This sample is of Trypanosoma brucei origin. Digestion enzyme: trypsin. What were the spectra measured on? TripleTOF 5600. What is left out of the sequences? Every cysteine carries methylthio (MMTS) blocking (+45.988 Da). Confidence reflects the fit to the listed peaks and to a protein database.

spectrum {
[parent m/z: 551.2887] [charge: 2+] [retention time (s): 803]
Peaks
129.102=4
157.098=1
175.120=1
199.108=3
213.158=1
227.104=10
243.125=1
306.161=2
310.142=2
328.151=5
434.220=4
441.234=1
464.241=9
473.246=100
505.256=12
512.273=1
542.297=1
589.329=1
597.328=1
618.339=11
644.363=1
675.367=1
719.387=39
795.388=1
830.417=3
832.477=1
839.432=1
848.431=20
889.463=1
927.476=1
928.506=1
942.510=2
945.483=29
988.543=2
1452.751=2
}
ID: GVPETLAQMR (confidence 99%)
Chemical formula: C46H80N14O15S | Theoretical neutral mass: 1100.5648 Da | Precursor error: -1.8 ppm | Intensity explained: 93% | Bond coverage: 8 of 9 | Measured neutral mass: 1100.563 Da
Fragment matches: 129.102 a2, 157.098 b2, 175.120 y1, 199.108 PE-CO internal, 227.104 PE internal, 306.161 y2, 310.142 PET-H2O internal, 328.151 PET internal, 434.220 y3, 441.234 PETL internal, 464.241 y8-H2O^2, 473.246 y8^2, 505.256 y4, 512.273 PETLA internal, 597.328 b6, 618.339 y5, 719.387 y6, 830.417 y7-H2O, 848.431 y7, 927.476 b9, 945.483 y8